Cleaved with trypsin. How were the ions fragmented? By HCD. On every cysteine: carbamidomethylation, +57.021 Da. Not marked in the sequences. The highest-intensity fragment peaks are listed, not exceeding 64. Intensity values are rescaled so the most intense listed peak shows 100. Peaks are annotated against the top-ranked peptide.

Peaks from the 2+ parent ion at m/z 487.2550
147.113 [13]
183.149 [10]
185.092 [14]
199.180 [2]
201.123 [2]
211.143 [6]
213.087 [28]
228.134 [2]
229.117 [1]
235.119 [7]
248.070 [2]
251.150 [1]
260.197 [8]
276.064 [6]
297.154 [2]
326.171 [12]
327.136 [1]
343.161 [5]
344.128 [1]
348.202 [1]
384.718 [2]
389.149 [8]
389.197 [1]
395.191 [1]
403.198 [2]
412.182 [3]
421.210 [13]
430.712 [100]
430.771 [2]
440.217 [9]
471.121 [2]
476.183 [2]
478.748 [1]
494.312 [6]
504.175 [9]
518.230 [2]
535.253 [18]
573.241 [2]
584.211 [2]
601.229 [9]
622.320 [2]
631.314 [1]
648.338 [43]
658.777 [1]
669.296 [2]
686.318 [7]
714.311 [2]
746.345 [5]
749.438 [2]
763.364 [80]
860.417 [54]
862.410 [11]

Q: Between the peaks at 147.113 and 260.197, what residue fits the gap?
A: The gap comes to 113.084. The residue that fits is leucine or isoleucine (L/I), residue mass 113.084.

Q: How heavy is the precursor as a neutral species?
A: 972.495 Da, where the mass equals 2 times (m/z − 1.00728).

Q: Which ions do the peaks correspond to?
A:
m/z 147.113: y1
m/z 183.149: a2
m/z 185.092: internal PD-CO
m/z 201.123: internal DL-CO
m/z 211.143: b2
m/z 213.087: internal PD
m/z 229.117: internal DL
m/z 248.070: internal N[+0.9840]C-CO
m/z 260.197: y2
m/z 276.064: internal N[+0.9840]C
m/z 326.171: b3
m/z 389.149: internal LN[+0.9840]C
m/z 403.198: y3-NH3
m/z 430.712: y7^2+
m/z 504.175: internal DLN[+0.9840]C
m/z 518.230: y4-NH3
m/z 535.253: y4
m/z 601.229: internal PDLN[+0.9840]C
m/z 631.314: y5-NH3
m/z 648.338: y5
m/z 686.318: a6
m/z 714.311: b6
m/z 746.345: y6-NH3
m/z 763.364: y6
m/z 860.417: y7

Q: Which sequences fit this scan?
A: LPDLN[+0.9840]CLK (secure, 98%)